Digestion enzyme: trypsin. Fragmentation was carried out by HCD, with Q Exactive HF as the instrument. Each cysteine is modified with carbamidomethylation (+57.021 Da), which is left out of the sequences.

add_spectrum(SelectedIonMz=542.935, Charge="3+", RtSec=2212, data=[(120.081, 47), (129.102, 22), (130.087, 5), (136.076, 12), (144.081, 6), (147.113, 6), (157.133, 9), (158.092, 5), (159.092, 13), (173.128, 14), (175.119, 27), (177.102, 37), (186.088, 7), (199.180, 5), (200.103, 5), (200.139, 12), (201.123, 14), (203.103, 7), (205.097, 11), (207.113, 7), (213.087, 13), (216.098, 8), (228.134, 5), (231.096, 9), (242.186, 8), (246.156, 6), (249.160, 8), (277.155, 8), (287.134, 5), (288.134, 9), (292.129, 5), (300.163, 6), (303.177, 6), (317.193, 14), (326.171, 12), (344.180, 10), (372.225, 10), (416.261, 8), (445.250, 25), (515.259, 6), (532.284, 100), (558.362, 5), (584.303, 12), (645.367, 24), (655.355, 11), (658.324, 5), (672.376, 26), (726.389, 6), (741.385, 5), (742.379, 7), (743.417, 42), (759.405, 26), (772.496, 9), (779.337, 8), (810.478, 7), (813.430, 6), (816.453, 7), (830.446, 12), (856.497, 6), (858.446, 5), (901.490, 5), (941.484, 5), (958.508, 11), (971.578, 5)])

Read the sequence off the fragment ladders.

A neutral mass of 1625.783 Da follows from the precursor at m/z 542.935 with charge 3+.

y series | from C-terminus | start H2O + H+ (19.018):
y1 175.119: +156.101 = R
y2 246.156: +71.037 = A
y3 317.193: +71.037 = A
y4 445.250: +128.057 = Q
y5 532.284: +87.034 = S
y6 645.367: +113.083 = L/I
y7 759.405: +114.038 = N
y8 830.446: +71.041 = A
y9 901.490: +71.044 = A
y10 958.508: +57.018 = G
Gap between the last y ion and the whole peptide (MH+): 668.28 = an unassigned stretch

These singly charged ions give only part of the sequence: [668.28 Da]GAANLSQAAR. Read L as L or I.

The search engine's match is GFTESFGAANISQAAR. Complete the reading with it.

The gap of 668.28 is GFTESF, calculated 668.281.
Peptide mass: 1625.780 Da (calculated).

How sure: very strong
Labelled peaks: 120.081 immonium F | 158.092 y1-NH3 | 173.128 IS-CO internal | 175.119 y1 | 177.102 a2 | 186.088 AN internal | 200.103 QA internal | 200.139 NI-CO internal | 201.123 IS internal | 203.103 TE-CO internal | 205.097 b2 | 213.087 TE-H2O internal | 216.098 SQ internal | 228.134 NI internal | 231.096 TE internal | 246.156 y2 | 287.134 SQA internal | 288.134 b3-H2O | 292.129 SFG internal | 300.163 y3-NH3 | 317.193 y3 | 445.250 y4 | 515.259 y5-NH3 | 532.284 y5 | 645.367 y6 | 742.379 y7-NH3 | 759.405 y7 | 779.337 b8-H2O | 830.446 y8 | 901.490 y9 | 941.484 y10-NH3 | 958.508 y10